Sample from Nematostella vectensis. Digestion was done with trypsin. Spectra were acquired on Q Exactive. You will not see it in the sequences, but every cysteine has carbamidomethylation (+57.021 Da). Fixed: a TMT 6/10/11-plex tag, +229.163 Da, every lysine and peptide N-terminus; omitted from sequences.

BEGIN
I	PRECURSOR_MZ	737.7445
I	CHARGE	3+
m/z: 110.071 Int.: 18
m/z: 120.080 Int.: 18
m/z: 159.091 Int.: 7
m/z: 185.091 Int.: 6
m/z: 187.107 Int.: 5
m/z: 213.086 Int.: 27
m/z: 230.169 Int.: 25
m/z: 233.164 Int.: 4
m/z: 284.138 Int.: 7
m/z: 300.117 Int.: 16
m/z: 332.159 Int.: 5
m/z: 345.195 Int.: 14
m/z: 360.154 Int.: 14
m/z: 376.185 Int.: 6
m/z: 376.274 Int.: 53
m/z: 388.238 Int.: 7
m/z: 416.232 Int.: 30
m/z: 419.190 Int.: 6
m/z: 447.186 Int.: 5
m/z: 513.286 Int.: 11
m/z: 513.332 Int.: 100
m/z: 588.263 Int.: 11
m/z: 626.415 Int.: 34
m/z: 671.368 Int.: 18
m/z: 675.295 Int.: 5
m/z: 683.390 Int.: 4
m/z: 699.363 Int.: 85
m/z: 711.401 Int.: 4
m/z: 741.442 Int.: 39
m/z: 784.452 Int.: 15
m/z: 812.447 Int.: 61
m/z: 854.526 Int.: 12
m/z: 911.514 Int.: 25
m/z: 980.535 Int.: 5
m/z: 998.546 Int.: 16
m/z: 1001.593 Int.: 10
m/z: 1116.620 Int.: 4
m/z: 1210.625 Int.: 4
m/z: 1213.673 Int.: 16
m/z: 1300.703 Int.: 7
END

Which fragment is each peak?
* 376.274 = y(1) +K
* 513.332 = y(2) +H
* 626.415 = y(3) +I
* 741.442 = y(4) +D
* 854.526 = y(5) +I
* 1001.593 = y(6) +F
* 1116.620 = y(7) +D
* 1213.673 = y(8) +P
* 1300.703 = y(9) +S
* 345.195 = b(1) +D
* 416.232 = b(2) +A
* 513.286 = b(3) +P
* 699.363 = b(4) +W
* 812.447 = b(5) +I
* 911.514 = b(6) +V
* 998.546 = b(7) +S
* 1210.625 = b(9) +PD
* 980.535 = b(7)-18
* 388.238 = a(2)
* 671.368 = a(4)
* 784.452 = a(5)
* 185.091 = internal SP
* 187.107 = internal VS
* 213.086 = internal PD
* 284.138 = internal PW
* 300.117 = internal SPD
* 360.154 = internal PDF
* 376.185 = internal DFI
* 447.186 = internal SPDF
* 588.263 = internal PDFID
* 110.071 = H immonium
* 120.080 = F immonium
* 159.091 = W immonium
* 230.169 = whole tag

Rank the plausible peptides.
DAPWIVSPDFIDIHK
Estimated confidence: near certain, 99%